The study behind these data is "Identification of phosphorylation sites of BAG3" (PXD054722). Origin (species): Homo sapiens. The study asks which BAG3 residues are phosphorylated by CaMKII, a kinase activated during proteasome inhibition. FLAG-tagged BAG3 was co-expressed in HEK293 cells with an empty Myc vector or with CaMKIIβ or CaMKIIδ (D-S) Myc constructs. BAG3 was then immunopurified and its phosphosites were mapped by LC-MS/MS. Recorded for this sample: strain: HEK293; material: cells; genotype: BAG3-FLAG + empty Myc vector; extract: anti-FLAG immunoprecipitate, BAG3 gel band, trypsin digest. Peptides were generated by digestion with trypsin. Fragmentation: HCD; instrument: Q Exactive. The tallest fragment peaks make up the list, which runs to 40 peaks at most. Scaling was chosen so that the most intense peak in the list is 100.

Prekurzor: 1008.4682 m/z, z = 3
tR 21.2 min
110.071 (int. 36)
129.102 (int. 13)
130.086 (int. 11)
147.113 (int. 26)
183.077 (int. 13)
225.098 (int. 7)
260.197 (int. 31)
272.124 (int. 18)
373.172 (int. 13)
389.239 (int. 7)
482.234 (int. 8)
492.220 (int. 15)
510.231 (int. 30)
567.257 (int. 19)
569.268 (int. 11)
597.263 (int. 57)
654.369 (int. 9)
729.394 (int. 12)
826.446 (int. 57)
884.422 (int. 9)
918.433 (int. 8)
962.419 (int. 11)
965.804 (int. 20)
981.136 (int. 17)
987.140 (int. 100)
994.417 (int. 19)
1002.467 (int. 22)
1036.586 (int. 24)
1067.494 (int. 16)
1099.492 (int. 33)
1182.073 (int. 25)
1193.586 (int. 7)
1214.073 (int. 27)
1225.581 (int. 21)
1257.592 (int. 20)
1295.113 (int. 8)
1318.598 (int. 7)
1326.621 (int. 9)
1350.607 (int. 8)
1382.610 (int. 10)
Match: (+42.01)-SAATHSPM(+15.99)M(+15.99)QVASGNGDRDPLPPGWEIK, 90%
Mods: acetylation on the N-terminus, oxidation on M8 and oxidation on M9
Elemental formula: C128H199N37O44S2
Theoretical neutral mass: 3022.3913 Da
Precursor mass error: -2.8 ppm
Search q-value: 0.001
Protein: BAG family molecular chaperone regulator 3 (BAG3, O95817)
Location: 2-29
Measured neutral mass: 3022.383 Da
Annotated peaks:
110.071 (int. 36) <H immonium>
129.102 (int. 13) <y1-H2O>
130.086 (int. 11) <y1-NH3>
147.113 (int. 26) <y1>
183.077 (int. 13) <b2-H2O>
225.098 (int. 7) <internal HS>
260.197 (int. 31) <y2>
272.124 (int. 18) <b3>
373.172 (int. 13) <b4>
389.239 (int. 7) <y3>
482.234 (int. 8) <a5>
492.220 (int. 15) <b5-H2O>
510.231 (int. 30) <b5>
567.257 (int. 19) <internal PPGWE>
569.268 (int. 11) <a6>
597.263 (int. 57) <b6>
654.369 (int. 9) <?>
729.394 (int. 12) <y6>
826.446 (int. 57) <y7>
884.422 (int. 9) <?>
918.433 (int. 8) <?>
962.419 (int. 11) <?>
965.804 (int. 20) <?>
981.136 (int. 17) <?>
987.140 (int. 100) <parent-CH4SO+++>
994.417 (int. 19) <b19++>
1002.467 (int. 22) <parent-H2O+++>
1036.586 (int. 24) <y9>
1067.494 (int. 16) <?>
1099.492 (int. 33) <b21++>
1182.073 (int. 25) <y22-CH4SO++>
1193.586 (int. 7) <?>
1214.073 (int. 27) <y22++>
1225.581 (int. 21) <?>
1257.592 (int. 20) <y23++>
1295.113 (int. 8) <?>
1318.598 (int. 7) <?>
1326.621 (int. 9) <?>
1350.607 (int. 8) <?>
1382.610 (int. 10) <b26++>